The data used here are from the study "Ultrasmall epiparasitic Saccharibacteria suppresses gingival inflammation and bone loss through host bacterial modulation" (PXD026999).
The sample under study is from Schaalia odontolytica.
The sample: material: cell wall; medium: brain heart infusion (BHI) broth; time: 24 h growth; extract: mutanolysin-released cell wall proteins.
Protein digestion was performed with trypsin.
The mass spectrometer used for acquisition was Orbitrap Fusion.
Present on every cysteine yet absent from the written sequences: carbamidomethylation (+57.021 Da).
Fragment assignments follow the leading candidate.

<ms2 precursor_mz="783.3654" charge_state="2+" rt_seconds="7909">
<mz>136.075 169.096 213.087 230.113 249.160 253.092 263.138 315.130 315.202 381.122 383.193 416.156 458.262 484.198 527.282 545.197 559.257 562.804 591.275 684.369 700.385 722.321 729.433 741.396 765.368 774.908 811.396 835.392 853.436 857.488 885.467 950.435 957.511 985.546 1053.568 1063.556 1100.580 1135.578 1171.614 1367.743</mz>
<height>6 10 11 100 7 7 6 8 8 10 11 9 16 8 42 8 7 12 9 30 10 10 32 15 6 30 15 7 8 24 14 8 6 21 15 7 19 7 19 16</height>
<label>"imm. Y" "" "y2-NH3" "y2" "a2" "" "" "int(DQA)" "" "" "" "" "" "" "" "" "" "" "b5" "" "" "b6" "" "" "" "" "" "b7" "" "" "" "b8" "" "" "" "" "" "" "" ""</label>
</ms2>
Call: YIDQAMLDLDGTPN
Confidence: low
Could also be: YIDQAMIDLDGTPN - low
I/L variants: identical fragment masses.
Measured neutral mass: 1564.716 Da